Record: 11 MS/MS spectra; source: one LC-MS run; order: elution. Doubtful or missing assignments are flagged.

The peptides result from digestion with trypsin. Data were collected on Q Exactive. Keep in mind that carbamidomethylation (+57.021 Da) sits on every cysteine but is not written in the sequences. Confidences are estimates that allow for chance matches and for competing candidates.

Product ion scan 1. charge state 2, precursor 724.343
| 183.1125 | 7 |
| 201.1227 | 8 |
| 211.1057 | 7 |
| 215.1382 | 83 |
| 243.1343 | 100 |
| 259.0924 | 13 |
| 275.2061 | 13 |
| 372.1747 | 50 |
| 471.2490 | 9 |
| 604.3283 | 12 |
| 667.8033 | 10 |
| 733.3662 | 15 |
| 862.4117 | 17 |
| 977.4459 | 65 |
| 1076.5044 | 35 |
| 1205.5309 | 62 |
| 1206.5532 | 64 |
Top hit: no peptide assigned

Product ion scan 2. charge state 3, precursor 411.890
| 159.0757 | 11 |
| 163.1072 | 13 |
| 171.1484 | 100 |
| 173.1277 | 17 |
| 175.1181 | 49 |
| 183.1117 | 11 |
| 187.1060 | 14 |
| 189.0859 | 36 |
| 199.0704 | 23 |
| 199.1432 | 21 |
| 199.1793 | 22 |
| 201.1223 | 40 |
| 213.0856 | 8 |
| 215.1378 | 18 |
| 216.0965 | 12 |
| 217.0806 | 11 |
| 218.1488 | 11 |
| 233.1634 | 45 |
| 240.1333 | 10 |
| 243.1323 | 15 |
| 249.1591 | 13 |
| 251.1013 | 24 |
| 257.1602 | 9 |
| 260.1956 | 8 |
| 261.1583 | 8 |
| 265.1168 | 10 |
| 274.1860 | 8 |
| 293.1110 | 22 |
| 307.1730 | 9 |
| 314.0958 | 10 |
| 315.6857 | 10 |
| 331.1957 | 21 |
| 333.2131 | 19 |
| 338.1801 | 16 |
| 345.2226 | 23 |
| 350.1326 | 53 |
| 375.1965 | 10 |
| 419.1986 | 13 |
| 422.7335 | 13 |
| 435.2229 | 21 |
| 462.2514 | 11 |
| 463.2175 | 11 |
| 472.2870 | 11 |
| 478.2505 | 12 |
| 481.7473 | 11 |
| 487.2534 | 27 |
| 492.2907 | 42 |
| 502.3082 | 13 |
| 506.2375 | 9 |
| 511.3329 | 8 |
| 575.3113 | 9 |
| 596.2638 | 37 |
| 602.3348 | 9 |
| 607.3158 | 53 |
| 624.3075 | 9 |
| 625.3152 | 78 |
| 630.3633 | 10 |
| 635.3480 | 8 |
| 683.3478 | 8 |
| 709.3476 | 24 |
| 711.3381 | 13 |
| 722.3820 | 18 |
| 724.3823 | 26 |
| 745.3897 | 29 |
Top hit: FLEVDQAK(+14.02)NR
Confidence in the match: good, 85%
Also possible: another sequence or form (speculative, 15%)
Annotation: 175.1181 = y1+, 233.1634 = a2+, 261.1583 = b2+, 307.1730 = y5-NH3++, 315.6857 = y5++, 422.7335 = y7++, 478.2505 = y8-H2O++, 487.2534 = y8++, 502.3082 = y4+, 630.3633 = y5+, 745.3897 = y6+

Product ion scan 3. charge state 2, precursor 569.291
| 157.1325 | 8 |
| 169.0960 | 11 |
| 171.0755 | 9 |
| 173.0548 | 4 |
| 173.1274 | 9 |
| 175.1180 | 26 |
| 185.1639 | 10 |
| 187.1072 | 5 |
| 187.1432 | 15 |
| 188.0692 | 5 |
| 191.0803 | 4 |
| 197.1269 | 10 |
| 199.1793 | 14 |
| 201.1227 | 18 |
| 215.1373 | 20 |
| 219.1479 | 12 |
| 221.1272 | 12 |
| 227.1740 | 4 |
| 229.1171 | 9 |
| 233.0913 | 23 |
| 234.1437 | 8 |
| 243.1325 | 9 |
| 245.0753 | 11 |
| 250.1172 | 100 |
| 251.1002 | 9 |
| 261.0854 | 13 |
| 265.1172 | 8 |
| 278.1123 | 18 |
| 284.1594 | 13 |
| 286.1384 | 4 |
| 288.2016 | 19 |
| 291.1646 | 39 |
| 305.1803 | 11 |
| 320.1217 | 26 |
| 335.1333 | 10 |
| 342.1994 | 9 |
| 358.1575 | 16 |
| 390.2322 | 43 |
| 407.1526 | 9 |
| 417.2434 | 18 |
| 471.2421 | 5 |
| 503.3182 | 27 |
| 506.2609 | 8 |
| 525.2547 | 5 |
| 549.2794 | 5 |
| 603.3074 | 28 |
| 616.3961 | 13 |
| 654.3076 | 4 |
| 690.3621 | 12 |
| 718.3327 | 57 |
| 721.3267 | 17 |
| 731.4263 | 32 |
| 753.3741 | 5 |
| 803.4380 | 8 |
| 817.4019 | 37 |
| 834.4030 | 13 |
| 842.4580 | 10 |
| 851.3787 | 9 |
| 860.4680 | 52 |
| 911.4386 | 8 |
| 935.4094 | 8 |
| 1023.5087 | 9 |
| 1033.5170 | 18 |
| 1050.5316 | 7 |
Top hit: no confident match

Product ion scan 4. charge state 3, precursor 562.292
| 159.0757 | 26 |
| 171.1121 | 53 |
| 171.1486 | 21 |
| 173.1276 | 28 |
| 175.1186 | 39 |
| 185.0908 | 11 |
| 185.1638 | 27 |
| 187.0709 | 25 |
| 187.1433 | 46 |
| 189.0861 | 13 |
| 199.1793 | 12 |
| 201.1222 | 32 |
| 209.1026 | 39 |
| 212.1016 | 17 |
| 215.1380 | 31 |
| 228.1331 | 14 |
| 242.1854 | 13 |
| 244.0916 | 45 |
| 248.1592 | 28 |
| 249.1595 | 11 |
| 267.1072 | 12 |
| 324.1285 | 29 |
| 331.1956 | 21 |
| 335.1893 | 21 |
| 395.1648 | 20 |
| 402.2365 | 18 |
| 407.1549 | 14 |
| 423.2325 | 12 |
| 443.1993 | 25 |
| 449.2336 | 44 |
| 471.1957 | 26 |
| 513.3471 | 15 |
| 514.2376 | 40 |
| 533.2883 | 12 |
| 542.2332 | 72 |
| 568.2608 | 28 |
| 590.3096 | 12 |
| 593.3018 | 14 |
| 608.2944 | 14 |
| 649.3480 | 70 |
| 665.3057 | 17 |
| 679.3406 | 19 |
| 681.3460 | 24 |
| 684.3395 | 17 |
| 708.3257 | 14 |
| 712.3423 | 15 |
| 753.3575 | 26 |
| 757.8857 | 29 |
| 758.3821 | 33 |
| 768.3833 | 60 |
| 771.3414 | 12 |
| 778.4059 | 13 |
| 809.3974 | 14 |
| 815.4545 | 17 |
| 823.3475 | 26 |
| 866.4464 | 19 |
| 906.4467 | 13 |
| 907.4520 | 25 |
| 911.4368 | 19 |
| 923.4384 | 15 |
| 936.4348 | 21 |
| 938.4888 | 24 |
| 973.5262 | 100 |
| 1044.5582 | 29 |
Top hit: unassigned

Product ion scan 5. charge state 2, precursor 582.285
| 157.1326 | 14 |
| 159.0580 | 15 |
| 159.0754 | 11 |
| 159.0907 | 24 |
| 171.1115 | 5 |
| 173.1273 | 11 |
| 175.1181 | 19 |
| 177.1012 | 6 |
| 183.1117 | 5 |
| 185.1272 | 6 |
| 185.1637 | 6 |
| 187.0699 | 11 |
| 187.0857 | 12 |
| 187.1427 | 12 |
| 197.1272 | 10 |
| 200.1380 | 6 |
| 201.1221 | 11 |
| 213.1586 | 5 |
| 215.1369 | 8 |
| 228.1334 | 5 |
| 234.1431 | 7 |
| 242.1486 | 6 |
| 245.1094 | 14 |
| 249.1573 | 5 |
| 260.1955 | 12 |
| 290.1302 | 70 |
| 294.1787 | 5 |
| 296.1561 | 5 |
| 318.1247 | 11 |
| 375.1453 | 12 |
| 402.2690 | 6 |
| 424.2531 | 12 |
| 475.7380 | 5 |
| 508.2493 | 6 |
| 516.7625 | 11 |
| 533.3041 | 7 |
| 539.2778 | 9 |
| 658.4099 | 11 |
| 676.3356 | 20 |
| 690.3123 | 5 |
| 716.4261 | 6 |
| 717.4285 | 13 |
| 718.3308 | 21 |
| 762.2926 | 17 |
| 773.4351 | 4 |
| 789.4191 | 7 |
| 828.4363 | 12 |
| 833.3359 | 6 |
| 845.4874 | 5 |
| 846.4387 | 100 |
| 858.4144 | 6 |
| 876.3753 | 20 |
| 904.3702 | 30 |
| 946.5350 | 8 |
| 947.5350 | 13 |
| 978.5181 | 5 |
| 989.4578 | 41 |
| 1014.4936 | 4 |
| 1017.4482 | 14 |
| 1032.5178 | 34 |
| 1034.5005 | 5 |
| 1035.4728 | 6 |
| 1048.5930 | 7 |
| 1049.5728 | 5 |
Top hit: MWGLHDAAIK + a sodium ion in place of a proton (+21.982 Da) (site open)
Confidence in the match: good, 90%
Annotation: 157.1326 = internal-AI-CO, 159.0907 = imm W, 171.1115 = internal-GL, 185.1272 = internal-AI, 260.1955 = y2+, 290.1302 = a2+, 318.1247 = b2+, 375.1453 = b3+, 402.2690 = y4+, 508.2493 = y9-NH3++, 516.7625 = y9++, 539.2778 = y5+, 676.3356 = y6+, 762.2926 = b6+, 789.4191 = y7+, 828.4363 = y8-H2O+, 833.3359 = b7+, 846.4387 = y8+, 876.3753 = a8+, 904.3702 = b8+, 989.4578 = a9+, 1017.4482 = b9+, 1032.5178 = y9+

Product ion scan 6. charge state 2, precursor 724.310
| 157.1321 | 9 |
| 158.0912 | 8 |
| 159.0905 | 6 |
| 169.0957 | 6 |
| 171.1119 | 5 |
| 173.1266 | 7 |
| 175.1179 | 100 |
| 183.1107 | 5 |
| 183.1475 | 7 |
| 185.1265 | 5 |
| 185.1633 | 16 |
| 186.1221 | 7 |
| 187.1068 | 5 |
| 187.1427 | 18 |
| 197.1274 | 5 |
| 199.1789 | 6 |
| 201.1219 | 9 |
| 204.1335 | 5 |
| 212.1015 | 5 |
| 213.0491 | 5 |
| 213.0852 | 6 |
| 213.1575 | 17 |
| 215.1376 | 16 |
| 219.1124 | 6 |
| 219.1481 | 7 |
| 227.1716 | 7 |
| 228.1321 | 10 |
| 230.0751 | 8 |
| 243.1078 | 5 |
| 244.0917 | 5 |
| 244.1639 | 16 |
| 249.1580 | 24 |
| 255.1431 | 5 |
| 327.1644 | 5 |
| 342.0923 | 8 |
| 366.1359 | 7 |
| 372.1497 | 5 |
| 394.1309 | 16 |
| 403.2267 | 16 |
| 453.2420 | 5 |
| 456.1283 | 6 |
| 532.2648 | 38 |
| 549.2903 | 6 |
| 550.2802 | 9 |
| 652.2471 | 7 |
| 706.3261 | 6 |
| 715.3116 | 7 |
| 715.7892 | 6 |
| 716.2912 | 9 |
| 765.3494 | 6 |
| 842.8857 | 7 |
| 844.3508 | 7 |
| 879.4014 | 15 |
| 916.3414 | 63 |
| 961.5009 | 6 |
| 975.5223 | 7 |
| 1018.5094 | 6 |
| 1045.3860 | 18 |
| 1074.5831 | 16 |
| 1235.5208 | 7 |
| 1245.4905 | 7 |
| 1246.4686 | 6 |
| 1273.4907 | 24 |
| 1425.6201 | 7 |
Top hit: none found

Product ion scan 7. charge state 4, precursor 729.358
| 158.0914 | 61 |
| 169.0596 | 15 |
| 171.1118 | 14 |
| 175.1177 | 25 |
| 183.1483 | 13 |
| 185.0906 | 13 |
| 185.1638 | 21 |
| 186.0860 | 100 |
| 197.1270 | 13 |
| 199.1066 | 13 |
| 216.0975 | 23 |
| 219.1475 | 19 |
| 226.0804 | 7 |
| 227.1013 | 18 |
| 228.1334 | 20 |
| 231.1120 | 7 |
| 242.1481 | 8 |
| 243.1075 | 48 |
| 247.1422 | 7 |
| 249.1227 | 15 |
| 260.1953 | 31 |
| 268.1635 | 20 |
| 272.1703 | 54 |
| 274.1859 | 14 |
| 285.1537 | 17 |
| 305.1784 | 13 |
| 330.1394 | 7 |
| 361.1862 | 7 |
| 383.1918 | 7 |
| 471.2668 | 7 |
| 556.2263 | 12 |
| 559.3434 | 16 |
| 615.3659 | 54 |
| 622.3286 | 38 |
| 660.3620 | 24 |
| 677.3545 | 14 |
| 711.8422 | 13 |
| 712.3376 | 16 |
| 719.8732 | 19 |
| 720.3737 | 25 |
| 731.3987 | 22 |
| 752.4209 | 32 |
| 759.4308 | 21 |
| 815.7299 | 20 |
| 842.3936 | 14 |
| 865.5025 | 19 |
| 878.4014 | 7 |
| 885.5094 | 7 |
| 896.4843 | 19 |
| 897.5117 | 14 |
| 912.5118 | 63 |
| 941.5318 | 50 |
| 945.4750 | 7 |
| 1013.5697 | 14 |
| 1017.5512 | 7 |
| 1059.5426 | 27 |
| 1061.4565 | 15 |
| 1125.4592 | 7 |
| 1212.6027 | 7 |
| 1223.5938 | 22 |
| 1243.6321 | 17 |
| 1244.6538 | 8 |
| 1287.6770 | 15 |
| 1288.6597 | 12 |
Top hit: NAGINPEDVDHINTHGTSTPLGDVAELK
Confidence in the match: good, 90%
Annotation: 158.0914 = a2+, 169.0596 = b2-NH3+, 186.0860 = b2+, 226.0804 = b3-NH3+, 242.1481 = internal-AGI, 243.1075 = b3+, 260.1953 = y2+, 268.1635 = internal-PLG, 285.1537 = internal-GIN, 383.1918 = internal-PLGD, 471.2668 = y9++, 556.2263 = internal-PEDVD, 559.3434 = y5+, 731.3987 = y7+, 815.7299 = y23+++, 941.5318 = y9+, 945.4750 = y18++, 1287.6770 = y13+

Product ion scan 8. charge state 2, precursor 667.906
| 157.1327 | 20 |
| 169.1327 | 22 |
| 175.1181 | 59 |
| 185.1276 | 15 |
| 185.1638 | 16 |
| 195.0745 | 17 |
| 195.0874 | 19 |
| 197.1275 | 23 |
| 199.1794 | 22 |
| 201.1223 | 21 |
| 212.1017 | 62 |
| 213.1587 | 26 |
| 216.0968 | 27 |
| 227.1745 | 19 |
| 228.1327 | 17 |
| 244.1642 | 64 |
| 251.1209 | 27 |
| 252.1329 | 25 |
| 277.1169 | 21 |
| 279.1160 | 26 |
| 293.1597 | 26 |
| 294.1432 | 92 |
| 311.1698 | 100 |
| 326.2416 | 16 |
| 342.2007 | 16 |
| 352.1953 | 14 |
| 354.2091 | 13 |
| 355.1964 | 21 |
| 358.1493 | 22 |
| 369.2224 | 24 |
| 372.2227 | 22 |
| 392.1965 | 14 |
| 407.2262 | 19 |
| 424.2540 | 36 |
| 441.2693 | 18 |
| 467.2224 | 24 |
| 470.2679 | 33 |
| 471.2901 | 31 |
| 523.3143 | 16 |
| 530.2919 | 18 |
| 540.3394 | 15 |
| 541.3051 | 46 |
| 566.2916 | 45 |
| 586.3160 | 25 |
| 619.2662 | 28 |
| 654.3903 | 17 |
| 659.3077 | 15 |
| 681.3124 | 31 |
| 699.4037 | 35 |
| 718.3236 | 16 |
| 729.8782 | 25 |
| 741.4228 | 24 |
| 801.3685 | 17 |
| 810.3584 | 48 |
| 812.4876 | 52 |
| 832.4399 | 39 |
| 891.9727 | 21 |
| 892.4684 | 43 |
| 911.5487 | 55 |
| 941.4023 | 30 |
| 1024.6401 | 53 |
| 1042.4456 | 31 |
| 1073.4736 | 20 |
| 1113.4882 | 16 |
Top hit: NPVLVIIDVQPK
Confidence in the match: firm, 99%
Annotation: 195.0745 = b2-NH3+, 212.1017 = b2+, 244.1642 = y2+, 293.1597 = b3-H2O+, 294.1432 = b3-NH3+, 311.1698 = b3+, 326.2416 = internal-LVI, 342.2007 = internal-IID, 354.2091 = y3-H2O+, 355.1964 = y3-NH3+, 372.2227 = y3+, 407.2262 = b4-NH3+, 424.2540 = b4+, 441.2693 = internal-VIID, 471.2901 = y4+, 586.3160 = y5+, 699.4037 = y6+, 812.4876 = y7+, 911.5487 = y8+, 1024.6401 = y9+

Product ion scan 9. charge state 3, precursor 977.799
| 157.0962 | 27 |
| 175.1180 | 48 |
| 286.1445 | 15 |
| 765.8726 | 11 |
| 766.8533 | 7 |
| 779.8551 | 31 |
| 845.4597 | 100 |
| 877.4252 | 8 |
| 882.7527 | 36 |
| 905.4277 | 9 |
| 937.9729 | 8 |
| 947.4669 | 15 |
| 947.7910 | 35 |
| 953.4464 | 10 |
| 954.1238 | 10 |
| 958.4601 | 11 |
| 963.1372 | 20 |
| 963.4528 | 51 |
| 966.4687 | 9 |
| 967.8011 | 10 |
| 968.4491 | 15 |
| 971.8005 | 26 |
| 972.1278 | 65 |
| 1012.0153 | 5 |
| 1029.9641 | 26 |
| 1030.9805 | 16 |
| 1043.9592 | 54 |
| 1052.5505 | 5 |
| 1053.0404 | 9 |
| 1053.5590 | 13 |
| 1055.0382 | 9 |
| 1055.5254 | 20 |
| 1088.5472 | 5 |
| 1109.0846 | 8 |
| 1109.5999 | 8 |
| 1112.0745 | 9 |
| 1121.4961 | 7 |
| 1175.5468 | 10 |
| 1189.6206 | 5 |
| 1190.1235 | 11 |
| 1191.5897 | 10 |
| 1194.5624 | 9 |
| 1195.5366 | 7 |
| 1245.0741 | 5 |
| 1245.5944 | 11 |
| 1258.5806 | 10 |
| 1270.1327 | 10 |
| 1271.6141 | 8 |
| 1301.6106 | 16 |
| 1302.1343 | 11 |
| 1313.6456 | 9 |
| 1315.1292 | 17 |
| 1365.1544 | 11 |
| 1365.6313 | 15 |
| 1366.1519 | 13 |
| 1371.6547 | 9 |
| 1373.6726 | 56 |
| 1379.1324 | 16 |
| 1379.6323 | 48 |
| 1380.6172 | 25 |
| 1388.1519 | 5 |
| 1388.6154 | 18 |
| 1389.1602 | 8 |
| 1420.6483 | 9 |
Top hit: GVESCCLSFIVQRPTSNEPGFQLQR with a sodium ion in place of a proton (+21.982 Da) (unlocalised)
Confidence in the match: tentative, 40%
Also possible: another sequence or form (tentative, 60%)
Annotation: 157.0962 = b2+, 175.1180 = y1+, 779.8551 = b13++, 845.4597 = y7+, 971.8005 = parent-H2O+++, 972.1278 = parent-NH3+++, 1043.9592 = b18++, 1052.5505 = y18++, 1088.5472 = y9+, 1109.0846 = y19++, 1258.5806 = b22++, 1315.1292 = b23++, 1373.6726 = y12+, 1379.1324 = b24++, 1379.6323 = y23-NH3++, 1388.1519 = y23++

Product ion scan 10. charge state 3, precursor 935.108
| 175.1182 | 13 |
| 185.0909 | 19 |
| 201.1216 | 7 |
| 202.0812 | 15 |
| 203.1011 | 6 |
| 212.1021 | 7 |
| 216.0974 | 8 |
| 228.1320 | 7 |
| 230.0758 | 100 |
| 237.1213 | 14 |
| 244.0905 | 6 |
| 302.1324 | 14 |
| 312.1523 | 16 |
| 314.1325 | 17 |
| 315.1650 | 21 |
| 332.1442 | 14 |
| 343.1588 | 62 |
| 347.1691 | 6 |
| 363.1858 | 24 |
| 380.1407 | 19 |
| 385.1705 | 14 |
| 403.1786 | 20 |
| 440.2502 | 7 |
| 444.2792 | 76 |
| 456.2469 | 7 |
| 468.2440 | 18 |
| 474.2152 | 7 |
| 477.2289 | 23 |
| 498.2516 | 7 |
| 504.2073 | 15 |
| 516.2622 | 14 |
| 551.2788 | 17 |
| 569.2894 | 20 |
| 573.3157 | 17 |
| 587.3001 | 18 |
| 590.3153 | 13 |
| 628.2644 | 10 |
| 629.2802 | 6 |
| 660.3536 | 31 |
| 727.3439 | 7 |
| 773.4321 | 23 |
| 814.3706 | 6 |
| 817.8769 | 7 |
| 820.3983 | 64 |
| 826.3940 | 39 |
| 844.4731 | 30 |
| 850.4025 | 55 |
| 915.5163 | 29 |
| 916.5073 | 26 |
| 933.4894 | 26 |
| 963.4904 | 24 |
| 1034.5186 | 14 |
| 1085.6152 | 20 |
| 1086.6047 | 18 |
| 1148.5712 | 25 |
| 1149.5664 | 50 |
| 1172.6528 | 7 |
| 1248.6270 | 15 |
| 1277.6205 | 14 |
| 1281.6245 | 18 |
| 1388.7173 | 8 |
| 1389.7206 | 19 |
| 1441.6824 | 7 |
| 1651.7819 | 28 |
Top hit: DNLINVFGYN(+0.98)PGGYENTITELNSEK via the M+1 peak
Confidence in the match: tentative, 50%
Also possible: DNLIN(+0.98)VFGYNPGGYENTITELNSEK via the M+1 peak (speculative, 35%); another sequence or form (speculative, 15%)
Annotation, taking the likeliest candidate: 202.0812 = a2+, 212.1021 = internal-PGG, 230.0758 = b2+, 315.1650 = a3+, 343.1588 = b3+, 363.1858 = y3+, 456.2469 = b4+, 477.2289 = y4+, 504.2073 = internal-PGGYE, 590.3153 = y5+, 817.8769 = y15-NH3++, 820.3983 = y7+, 826.3940 = y15++, 933.4894 = y8+, 1034.5186 = y9+, 1148.5712 = y10+, 1149.5664 = y10+ 13C, 1277.6205 = y11+, 1651.7819 = y15+

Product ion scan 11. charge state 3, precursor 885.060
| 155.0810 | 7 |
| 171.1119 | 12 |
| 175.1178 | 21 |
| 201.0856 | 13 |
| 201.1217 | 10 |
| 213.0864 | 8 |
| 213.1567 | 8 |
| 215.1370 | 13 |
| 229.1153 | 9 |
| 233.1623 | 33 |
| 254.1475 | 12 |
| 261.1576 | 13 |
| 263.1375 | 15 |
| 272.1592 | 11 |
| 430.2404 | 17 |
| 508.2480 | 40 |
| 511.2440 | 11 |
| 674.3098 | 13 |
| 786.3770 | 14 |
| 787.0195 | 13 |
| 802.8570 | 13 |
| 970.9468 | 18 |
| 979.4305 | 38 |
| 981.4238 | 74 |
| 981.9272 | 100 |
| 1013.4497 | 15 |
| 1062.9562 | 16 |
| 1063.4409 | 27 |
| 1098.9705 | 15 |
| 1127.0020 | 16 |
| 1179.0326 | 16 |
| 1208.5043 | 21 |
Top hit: LGTEGAYPPYNFLNDAGEVDGFER with a sodium ion in place of a proton (+21.982 Da) (unlocalised)
Confidence in the match: tentative, 40%
Also possible: another sequence or form (tentative, 60%)
Annotation: 171.1119 = b2+, 175.1178 = y1+, 201.1217 = internal-EV-CO, 229.1153 = internal-EV, 233.1623 = internal-FL-CO, 254.1475 = b3-H2O+, 261.1576 = internal-FL, 272.1592 = b3+, 508.2480 = y4+, 511.2440 = b6-H2O+, 674.3098 = b7-H2O+, 802.8570 = y14++, 979.4305 = y9+, 981.4238 = y17++, 981.9272 = y17++ 13C, 1062.9562 = y18++, 1127.0020 = y20++